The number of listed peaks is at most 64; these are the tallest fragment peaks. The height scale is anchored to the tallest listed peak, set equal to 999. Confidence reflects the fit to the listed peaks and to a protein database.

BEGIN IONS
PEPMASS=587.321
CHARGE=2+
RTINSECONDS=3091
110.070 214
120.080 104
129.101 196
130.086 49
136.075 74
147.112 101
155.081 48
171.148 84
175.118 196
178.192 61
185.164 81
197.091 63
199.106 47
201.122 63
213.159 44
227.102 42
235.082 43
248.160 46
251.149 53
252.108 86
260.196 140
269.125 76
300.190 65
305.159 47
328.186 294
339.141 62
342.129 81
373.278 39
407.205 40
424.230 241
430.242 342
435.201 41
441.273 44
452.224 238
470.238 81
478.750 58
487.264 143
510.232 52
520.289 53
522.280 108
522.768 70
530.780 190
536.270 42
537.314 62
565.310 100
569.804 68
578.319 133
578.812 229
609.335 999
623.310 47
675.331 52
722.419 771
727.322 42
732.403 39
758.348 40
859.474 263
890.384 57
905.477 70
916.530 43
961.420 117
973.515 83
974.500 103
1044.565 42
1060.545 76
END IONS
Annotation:
* 110.070 = Imm-H
* 120.080 = Imm-F
* 175.118 = y1
* 201.122 = b2
* 251.149 = int(HI)
* 252.108 = int(NH)
* 305.159 = y2-17
* 339.141 = int(SNH)
* 424.230 = a4
* 430.242 = y7(2+)
* 435.201 = b4-17
* 452.224 = b4
* 478.750 = y8-17(2+)
* 487.264 = y8(2+)
* 530.780 = y9(2+)
* 537.314 = a5
* 565.310 = b5
* 578.319 = p-18(2+)
* 578.812 = p-17(2+)
* 609.335 = y5
* 722.419 = y6
* 859.474 = y7
* 973.515 = y8
* 1060.545 = y9
Suggested sequence: LSNHISSLFR - 0.99
Molecular formula: C52H84N16O15; Backbone bonds with an ion: 6 of 9; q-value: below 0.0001; Protein: Glucose-6-phosphate 1-dehydrogenase (G6PD, P11413); Position in protein: 183-192; Protein's organism: Homo sapiens; Neutral mass: 1172.627 Da; Stretches of unproven order: S6-F9

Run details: Sampled organism(s): Homo sapiens. Conditions of this sample: material: retinal pigment epithelium, organelle-enriched fraction; clinical group: early AMD (Minnesota Grading System stage 2). Protease used: trypsin. Mass spectrometer: Orbitrap Fusion Lumos.